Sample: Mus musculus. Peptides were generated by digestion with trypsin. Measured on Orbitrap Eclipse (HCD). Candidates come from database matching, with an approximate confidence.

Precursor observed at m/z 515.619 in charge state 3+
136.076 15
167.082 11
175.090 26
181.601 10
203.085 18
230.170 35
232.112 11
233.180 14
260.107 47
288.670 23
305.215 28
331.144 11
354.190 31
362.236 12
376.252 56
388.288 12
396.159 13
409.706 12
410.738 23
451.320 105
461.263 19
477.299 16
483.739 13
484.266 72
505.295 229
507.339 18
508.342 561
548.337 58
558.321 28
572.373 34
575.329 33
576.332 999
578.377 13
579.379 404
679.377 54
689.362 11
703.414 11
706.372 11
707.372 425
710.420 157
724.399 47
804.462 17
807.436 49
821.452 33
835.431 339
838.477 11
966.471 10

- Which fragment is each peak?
  175.090: internal AM-CO, 203.085: internal AM, 232.112: internal MQ-CO, 260.107: internal MQ, 305.215: cleaved tag, 331.144: internal AMQ, 376.252: b(1), 451.320: y(1), 477.299: a(2), 505.295: b(2), 508.342: y(2), 548.337: a(3), 558.321: b(3)-H2O, 576.332: b(3), 579.379: y(3), 679.377: a(4), 689.362: b(4)-H2O, 707.372: b(4), 710.420: y(4), 807.436: a(5), 821.452: y(5)-NH3, 835.431: b(5), 838.477: y(5), 966.471: b(6)

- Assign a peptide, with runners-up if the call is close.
  [TMTpro]-AEAMQMAGK[TMTpro]
Confidence: very high
Lower-ranked matches: none